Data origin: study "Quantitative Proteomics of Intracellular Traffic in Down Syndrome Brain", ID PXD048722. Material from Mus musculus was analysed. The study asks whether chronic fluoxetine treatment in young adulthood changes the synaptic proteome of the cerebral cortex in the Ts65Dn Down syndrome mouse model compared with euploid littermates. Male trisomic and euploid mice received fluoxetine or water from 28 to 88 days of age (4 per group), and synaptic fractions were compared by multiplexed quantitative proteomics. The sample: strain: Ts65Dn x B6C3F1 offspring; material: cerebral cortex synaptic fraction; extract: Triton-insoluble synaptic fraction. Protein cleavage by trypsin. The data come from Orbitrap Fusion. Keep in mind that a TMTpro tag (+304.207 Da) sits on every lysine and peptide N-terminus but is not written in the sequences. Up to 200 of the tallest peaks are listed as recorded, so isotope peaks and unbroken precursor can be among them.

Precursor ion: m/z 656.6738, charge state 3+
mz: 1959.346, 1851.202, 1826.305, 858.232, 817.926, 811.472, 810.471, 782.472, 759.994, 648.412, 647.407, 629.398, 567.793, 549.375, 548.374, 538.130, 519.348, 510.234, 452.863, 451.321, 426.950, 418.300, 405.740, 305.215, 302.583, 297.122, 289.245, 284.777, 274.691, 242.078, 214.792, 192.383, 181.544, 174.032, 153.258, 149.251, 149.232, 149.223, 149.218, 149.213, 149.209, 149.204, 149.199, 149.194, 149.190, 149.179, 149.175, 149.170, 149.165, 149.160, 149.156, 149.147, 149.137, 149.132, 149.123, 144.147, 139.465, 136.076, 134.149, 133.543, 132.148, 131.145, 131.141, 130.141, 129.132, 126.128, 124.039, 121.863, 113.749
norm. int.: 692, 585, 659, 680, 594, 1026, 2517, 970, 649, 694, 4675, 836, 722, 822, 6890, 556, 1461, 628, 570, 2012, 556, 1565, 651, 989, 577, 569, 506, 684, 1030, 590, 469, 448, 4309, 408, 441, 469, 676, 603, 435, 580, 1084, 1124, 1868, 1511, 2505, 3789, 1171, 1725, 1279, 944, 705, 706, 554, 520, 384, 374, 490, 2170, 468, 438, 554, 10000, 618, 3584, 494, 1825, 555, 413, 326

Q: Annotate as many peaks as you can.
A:
451.32	y1 +K
548.37	y2 +P
274.69	y2++
418.30	b1 +L
519.35	b2 +T
647.41	b3 +Q
810.47	b4 +Y
629.40	b3-H2O
782.47	a4
136.08	immonium Y
305.22	whole tag
126.13	reporter
129.13	reporter
130.14	reporter
131.14	reporter
131.15	reporter
132.15	reporter
134.15	reporter
549.38	y2 iso1
648.41	b3 iso1
811.47	b4 iso1

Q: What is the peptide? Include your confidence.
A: LTQYM[Oxidation]DGSGM[Oxidation]PK (confidence 99%)

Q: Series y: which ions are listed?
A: y1 and y2.

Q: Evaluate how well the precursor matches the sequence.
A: Theoretical m/z = 656.6736, thus error = +0.3 ppm.

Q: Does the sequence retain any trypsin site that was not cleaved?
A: Missed sites: 0.

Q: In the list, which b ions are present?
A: b1, b2, b3 and b4.